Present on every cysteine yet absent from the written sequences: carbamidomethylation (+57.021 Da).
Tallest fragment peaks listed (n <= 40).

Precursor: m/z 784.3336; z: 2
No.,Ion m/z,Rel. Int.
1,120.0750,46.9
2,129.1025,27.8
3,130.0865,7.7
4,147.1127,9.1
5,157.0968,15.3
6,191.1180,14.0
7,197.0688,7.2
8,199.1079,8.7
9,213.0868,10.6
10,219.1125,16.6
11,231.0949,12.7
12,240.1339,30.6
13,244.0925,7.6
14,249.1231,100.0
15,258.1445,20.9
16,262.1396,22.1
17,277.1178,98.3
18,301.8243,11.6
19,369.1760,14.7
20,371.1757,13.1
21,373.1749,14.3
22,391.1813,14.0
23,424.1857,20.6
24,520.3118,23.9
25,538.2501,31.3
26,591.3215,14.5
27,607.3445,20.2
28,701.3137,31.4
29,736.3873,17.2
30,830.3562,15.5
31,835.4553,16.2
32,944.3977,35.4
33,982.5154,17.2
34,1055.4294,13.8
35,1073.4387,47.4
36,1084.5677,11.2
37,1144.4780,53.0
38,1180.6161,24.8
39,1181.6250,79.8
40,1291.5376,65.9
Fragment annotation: y1 +K at 147.1127, y2 +D at 262.1396, y3 +E at 391.1813, y4 +F at 538.2501, y5 +Y at 701.3137, y6 +E at 830.3562, y7 +N at 944.3977, y8 +E at 1073.4387, y9 +A at 1144.4780, y10 +F at 1291.5376, b2 +FE at 277.1178, b3 +F at 424.1857, y1-H2O at 129.1025, y1-NH3 at 130.0865, y3-H2O at 373.1749, y8-H2O at 1055.4294, a2 at 249.1231, internal-FA-CO at 191.1180, internal-FA at 219.1125, internal-EN at 244.0925
Likeliest peptide: FEFAENEYFEDK
Conf.: 99%
Close rivals: -
Formula: C73H94N14O25; Calculated monoisotopic mass: 1566.6515 Da; Mass error: +0.8 ppm; Bond coverage: 10 of 11; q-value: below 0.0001; Source protein: Nap family protein (SMACR_02618, A0A8S9A0E1); Species: Sordaria macrospora; Neutral mass: 1566.653 Da
Likely co-fragmented peptide: GVTEPTFVESPLYK/2 at m/z 783.91, with b2 at 157.0968, b3 at 258.1445, y4 at 520.3118, y5 at 607.3445, y6 at 736.3873, y7 at 835.4553, y10 at 1180.6161

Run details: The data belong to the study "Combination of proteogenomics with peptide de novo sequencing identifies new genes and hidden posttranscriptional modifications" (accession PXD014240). Source organism: Sordaria macrospora. Sample conditions: strain: R19027 (wild type); genotype: wild type; genome: PRJNA391581; material: mycelium; time: 7 days; medium: BMM liquid medium; method: trypsin digestion, pH 8. Cleaved with trypsin.